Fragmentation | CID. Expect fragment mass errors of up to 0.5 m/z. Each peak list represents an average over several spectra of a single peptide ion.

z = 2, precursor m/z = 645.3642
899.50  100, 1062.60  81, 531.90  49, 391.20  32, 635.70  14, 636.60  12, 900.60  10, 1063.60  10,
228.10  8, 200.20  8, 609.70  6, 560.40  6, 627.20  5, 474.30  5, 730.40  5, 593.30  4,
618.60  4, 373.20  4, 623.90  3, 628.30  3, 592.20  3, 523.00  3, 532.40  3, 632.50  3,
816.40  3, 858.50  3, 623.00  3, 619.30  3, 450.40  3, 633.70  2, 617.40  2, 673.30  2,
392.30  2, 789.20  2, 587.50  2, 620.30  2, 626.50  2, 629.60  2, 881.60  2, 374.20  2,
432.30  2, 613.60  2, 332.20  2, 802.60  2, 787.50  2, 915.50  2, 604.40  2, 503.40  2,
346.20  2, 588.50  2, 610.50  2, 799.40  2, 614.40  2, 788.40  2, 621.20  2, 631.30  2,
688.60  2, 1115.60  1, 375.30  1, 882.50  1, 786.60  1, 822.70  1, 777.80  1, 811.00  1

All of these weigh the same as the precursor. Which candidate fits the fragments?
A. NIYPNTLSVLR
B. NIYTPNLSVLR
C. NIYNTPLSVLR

A (NIYPNTLSVLR). The b and y ions that match come to 13 for A, 11 for B and 11 for C.

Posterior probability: 0.98
Fragment ions: 899.50 [y8]; 1062.60 [y9]; 531.90 [y9^2+]; 391.20 [b3]; 900.60 [y8 isotope]; 1063.60 [y9 isotope]; 228.10 [b2]; 200.20 [a2]; 474.30 [y4]; 373.20 [b3-H2O]; 816.40 [b7]; 450.40 [y8^2+]; 392.30 [b3 isotope]; 587.50 [y5]; 881.60 [y8-H2O]; 1115.60 [b10]